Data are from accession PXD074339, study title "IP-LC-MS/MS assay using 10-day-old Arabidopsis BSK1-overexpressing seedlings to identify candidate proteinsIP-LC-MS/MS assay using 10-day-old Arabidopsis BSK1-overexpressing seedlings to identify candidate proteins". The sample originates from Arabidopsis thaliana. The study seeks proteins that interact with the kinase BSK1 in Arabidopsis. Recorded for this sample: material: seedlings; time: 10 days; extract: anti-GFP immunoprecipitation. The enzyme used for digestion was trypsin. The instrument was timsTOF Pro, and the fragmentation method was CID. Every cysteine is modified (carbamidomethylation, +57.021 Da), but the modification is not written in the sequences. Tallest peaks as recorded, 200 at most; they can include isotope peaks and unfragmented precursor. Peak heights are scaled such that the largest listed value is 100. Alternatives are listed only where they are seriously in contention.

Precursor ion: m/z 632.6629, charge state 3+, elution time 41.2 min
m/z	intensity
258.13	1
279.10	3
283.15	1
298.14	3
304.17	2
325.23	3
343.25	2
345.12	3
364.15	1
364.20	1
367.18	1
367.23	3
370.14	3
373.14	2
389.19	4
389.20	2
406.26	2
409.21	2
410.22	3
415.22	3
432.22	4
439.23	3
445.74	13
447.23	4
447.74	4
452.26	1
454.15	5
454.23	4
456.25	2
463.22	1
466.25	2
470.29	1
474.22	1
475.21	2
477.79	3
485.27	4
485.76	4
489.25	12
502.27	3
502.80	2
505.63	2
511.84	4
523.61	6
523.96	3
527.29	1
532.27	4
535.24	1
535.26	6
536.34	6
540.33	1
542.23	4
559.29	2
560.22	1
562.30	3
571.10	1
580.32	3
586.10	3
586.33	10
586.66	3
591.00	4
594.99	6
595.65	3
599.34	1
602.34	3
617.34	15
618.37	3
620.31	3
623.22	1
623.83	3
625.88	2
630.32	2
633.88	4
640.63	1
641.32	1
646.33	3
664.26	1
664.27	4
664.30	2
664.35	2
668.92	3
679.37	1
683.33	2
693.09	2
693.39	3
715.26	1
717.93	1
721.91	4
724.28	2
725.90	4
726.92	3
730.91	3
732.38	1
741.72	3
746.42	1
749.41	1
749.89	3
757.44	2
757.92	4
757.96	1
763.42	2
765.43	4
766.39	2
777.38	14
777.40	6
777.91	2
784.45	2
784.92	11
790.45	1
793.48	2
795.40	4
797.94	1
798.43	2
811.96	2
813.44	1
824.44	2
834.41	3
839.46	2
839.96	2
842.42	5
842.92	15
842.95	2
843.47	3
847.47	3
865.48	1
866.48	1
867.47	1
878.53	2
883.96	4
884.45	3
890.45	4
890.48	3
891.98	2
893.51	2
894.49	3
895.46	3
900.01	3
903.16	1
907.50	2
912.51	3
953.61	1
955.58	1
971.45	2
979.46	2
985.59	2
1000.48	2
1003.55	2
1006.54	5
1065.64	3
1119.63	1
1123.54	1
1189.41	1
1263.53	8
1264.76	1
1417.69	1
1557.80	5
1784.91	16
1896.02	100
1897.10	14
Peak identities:
304.17 y2
432.22 y3
489.25 y4
617.34 y5
777.38 y6
389.19 y6^2
890.45 y7
445.74 y7^2
1003.55 y8
502.27 y8^2
784.92 y12^2
842.42 y13^2
447.23 b7^2
1006.54 b8
1119.63 b9
599.34 y5-H2O
Possible identities:
* LVDDRFFLICKGQER | very strong
PTMs: only the fixed ones
Explained intensity: 17%
Bond coverage: 9 of 14
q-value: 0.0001
Protein's organism: Arabidopsis thaliana
Residues whose order the peaks leave open: L1-V2, D4-F7, E14-R15